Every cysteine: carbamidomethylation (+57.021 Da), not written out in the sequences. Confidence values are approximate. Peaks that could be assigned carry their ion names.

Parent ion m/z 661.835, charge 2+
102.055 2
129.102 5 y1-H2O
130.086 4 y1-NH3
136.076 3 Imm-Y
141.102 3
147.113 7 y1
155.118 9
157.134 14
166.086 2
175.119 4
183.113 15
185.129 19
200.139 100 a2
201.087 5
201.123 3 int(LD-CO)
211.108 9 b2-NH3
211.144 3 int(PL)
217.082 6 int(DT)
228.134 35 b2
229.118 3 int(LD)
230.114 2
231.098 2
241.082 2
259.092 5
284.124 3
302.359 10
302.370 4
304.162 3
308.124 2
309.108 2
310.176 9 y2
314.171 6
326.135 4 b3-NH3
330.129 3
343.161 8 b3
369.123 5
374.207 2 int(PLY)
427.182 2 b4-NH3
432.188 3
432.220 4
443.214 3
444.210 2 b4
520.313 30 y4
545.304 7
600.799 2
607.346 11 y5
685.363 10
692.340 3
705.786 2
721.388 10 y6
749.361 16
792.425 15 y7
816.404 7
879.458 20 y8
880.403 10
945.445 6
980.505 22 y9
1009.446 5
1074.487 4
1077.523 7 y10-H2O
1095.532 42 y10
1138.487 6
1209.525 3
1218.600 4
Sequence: NLDTSANSPLYK
Reliability: very strong, 99%
Runners-up: none
Molecular formula: C57H91N15O21 | Monoisotopic mass: 1321.6514 Da | Share of listed intensity explained: 62% | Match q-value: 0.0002 | Measured neutral mass: 1321.655 Da | Termini: one end was not made by the enzyme | Stretches of unproven order: N1-L2, P9-L10

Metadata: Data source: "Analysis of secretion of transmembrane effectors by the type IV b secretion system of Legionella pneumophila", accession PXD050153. The sample material stems from Legionella pneumophila. Enzyme used for proteolysis: trypsin. Measured on Q Exactive (HCD).